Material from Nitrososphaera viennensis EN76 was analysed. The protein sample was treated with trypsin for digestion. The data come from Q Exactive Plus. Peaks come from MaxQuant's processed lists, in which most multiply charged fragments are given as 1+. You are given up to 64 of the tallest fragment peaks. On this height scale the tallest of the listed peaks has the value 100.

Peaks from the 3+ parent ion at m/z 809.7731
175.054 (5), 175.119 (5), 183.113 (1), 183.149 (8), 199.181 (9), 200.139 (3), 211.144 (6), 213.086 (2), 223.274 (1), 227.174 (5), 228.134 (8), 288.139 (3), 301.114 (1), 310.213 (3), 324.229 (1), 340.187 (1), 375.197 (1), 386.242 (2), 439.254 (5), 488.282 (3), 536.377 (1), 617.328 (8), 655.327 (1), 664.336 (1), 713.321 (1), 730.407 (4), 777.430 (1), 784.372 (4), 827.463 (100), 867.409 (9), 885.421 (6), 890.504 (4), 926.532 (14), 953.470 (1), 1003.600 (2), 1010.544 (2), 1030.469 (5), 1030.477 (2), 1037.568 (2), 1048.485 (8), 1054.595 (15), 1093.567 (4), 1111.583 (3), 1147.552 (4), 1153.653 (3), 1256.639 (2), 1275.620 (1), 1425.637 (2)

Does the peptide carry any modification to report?
No, none.

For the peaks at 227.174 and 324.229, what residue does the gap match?
For a gap of 97.055, the match is proline (P), with residue mass 97.053.

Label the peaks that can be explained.
175.119 [y1]; 183.149 [internal LP-CO]; 199.181 [a2]; 200.139 [internal VQ-CO]; 211.144 [internal LP]; 227.174 [b2]; 228.134 [internal VQ]; 310.213 [internal PLV]; 324.229 [b3]; 340.187 [internal PIE]; 375.197 [y3]; 439.254 [internal PLVE]; 488.282 [y4]; 536.377 [b5]; 617.328 [y5]; 655.327 [internal PLVESE]; 730.407 [y6]; 827.463 [y7]; 926.532 [y8]; 1010.544 [b9]; 1037.568 [y9-NH3]; 1054.595 [y9]; 1093.567 [b10-H2O]; 1111.583 [b10]; 1153.653 [y10]; 1256.639 [b11-H2O]

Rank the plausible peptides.
LLPLVESEETYVQVPIEIAER (99%)

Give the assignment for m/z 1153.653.
For m/z 1153.653, the assignment is y10: the last 10 residues (VQVPIEIAER), charge 1+.

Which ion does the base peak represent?
m/z 827.463, ion y7, the last 7 residues (PIEIAER), charge 1+.

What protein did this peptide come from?
Putative FAD-dependent, fixCX-like electron-transfer flavoprotein (fixC, A0A060HIH7), residues 507 to 527.